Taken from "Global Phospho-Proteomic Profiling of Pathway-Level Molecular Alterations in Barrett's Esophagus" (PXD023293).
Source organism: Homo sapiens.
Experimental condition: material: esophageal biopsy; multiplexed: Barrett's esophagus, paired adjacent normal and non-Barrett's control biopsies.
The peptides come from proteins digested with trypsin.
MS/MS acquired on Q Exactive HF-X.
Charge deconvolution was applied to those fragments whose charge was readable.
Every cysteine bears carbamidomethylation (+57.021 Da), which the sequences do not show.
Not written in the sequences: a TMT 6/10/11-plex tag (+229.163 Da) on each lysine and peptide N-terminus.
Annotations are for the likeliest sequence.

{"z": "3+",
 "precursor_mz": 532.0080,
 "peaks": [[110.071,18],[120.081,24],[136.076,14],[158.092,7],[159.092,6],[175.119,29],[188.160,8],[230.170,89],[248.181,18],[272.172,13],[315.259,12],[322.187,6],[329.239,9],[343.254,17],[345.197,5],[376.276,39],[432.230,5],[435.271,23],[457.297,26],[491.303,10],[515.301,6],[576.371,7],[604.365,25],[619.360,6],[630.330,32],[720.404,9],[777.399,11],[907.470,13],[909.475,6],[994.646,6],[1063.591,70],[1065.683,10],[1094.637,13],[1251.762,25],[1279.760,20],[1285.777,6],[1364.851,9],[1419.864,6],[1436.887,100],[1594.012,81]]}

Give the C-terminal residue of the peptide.
That is lysine (K).

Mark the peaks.
376.276 = y1; 994.646 = y4; 1065.683 = y5; 1251.762 = y6; 343.254 = b1; 315.259 = a1; 1594.012 = prec; 120.081 = F immonium; 159.092 = W immonium; 230.170 = tag ion

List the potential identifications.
{"IWAFNKK": "98%"}